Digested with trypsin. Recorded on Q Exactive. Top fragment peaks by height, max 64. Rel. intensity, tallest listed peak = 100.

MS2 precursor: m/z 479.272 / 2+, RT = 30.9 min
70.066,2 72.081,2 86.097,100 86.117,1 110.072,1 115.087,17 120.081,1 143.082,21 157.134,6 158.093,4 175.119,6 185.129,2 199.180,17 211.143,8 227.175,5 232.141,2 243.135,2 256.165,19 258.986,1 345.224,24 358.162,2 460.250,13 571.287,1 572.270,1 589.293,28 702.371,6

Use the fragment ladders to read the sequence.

The 2+ precursor at m/z 479.272 corresponds to a neutral mass of 956.529 Da.

The y series is read from the C-terminus and starts from water plus a proton (19.018):
y1 175.119: +156.101 = R
y2 232.141: +57.022 = G
y3 345.224: +113.083 = L/I
y4 460.250: +115.026 = D
y5 589.293: +129.043 = E
y6 702.371: +113.078 = L/I
Remainder from the last y ion to MH+: 255.17 = possibly R + V (order not shown)

Start at 1.007 (a proton) and follow the b series from the N-terminus:
b2 143.082: +142.075 = perhaps A + A
b3 256.165: +113.083 = L/I

These steps get as far as [gap 142.075]LLEDLGR, leaving the gaps open. I and L are not distinguished.

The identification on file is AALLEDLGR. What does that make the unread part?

142.075: AA, 142.074 by calculation
Whole peptide: calculated 956.529 Da, measured 956.529.

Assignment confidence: almost certain
Assigned peaks: [(86.097, "L/I immonium"), (115.087, "a2"), (143.082, "b2"), (157.134, "internal AL-CO"), (158.093, "y1-NH3"), (175.119, "y1"), (185.129, "internal AL"), (199.180, "internal LL-CO"), (227.175, "internal LL"), (232.141, "y2"), (243.135, "internal LE"), (256.165, "b3"), (345.224, "y3"), (358.162, "internal LED"), (460.250, "y4"), (571.287, "y5-H2O"), (572.270, "y5-NH3"), (589.293, "y5"), (702.371, "y6")]